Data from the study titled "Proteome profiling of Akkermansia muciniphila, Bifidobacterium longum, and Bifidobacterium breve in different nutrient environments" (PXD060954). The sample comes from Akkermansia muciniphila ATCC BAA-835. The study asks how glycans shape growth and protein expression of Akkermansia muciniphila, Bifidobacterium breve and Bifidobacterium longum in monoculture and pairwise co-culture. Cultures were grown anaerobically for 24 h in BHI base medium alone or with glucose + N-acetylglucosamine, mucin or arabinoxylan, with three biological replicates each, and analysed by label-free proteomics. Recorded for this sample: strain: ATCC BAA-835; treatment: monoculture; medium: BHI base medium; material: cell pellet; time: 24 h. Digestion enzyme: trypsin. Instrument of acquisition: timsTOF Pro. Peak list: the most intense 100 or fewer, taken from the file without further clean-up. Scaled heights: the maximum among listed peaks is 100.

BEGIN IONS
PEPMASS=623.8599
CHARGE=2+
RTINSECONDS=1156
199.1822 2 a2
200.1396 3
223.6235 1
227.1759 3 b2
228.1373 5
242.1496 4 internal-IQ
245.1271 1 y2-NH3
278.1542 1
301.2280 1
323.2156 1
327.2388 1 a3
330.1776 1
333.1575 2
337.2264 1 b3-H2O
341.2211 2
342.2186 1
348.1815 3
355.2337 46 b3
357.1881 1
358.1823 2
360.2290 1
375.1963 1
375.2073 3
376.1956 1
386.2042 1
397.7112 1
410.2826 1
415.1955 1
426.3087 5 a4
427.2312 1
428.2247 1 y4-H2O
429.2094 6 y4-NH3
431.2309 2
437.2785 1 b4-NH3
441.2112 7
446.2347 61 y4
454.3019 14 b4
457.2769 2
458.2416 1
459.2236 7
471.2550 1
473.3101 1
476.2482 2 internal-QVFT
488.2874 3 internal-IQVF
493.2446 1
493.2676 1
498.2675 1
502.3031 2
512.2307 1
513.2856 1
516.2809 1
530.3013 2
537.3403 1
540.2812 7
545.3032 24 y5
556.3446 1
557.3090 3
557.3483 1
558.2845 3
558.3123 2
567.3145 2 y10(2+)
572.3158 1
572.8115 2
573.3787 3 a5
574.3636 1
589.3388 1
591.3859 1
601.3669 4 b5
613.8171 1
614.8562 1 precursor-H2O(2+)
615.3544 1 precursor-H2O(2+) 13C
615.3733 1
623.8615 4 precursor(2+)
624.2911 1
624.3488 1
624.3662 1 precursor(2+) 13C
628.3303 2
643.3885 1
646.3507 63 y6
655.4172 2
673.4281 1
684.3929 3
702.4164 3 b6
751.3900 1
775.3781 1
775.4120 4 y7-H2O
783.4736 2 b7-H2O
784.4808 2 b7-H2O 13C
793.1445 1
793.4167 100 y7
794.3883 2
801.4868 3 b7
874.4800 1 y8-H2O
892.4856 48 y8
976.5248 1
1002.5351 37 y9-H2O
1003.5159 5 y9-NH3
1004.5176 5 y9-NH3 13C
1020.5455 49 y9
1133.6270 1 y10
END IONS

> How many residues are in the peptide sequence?
It has 11 residues.

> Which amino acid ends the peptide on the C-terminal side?
Arginine, written R.

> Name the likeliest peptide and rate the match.
LIQVFTVPSSR - very high, 99%